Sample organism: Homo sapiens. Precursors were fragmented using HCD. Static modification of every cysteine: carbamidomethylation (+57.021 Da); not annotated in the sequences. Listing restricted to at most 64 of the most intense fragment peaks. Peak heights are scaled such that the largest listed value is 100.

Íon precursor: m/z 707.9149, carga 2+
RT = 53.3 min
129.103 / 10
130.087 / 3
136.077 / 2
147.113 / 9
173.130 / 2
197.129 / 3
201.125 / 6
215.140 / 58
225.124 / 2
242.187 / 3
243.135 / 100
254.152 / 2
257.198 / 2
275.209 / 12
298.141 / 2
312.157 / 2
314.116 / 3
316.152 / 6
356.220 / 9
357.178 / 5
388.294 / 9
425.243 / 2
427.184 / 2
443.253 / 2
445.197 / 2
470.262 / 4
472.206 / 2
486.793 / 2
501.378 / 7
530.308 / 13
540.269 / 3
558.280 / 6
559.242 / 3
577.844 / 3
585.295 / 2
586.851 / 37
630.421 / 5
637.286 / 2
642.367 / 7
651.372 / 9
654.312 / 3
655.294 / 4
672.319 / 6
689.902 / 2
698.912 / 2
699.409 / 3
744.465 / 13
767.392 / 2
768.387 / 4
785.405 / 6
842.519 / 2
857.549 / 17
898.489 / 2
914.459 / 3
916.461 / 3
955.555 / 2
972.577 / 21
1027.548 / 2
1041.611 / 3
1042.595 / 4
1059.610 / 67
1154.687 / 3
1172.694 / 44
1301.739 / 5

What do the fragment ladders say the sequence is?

The uncharged mass of the precursor at m/z 707.9149 (2+) is 1413.815 Da.

y series, reading in from the C-terminus, initial value water plus a proton (19.018):
y1 147.113: +128.095 = K
y2 275.209: +128.096 = K
y3 388.294: +113.085 = L/I
y4 501.378: +113.084 = L/I
y5 630.421: +129.043 = E
y6 744.465: +114.044 = N
y7 857.549: +113.084 = L/I
y8 972.577: +115.028 = D
y9 1059.610: +87.033 = S
y10 1172.694: +113.084 = L/I
y11 1301.739: +129.045 = E
Whole peptide (MH+) minus the last y ion: 113.08 = L/I

The b ladder begins at 1.007 (a proton) and is read from the N-terminus:
b2 243.135: +242.128 = a gap that may be E + L/I, or K + N (this step gives no order)
b3 356.220: +113.085 = L/I
b4 443.253: +87.033 = S
b5 558.280: +115.027 = D
b7 785.405: +227.125 = a gap that may be A + R, or L/I + N, or Q + V (this step gives no order)
b8 914.459: +129.054 = E

This spectrum was matched to LEISDLNELLKK, which has a computed mass of 1413.808 Da. The ladders do not distinguish L from I.

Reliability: secure
Peak annotations: 243.135 (b2); 1059.610 (y9); 215.140 (a2); 1172.694 (y10); 586.851 (y10^2+); 972.577 (y8); 857.549 (y7); 744.465 (y6); 530.308 (y9^2+); 275.209 (y2); 129.103 (y1-H2O); 147.113 (y1); 388.294 (y3); 651.372 (y11^2+); 356.220 (b3); 501.378 (y4); 642.367 (y11-H2O^2+); 785.405 (b7); 316.152 (internal ISD); 558.280 (b5); 201.125 (internal IS); 630.421 (y5); 357.178 (internal LNE); 1301.739 (y11); 768.387 (b7-NH3); 470.262 (internal LNEL); 1154.687 (y10-H2O); 130.087 (y1-NH3); 540.269 (b5-H2O); 914.459 (b8); 699.409 (precursor-H2O^2+ 13C); 577.844 (y10-H2O^2+); 242.187 (internal LK); 173.130 (internal IS-CO); 257.198 (y2-H2O); 443.253 (b4); 298.141 (internal ISD-H2O); 486.793 (y8^2+); 698.912 (precursor-H2O^2+); 425.243 (b4-H2O); 472.206 (internal DLNE); 225.124 (b2-H2O); 955.555 (y8-NH3); 445.197 (internal EISD); 767.392 (b7-H2O)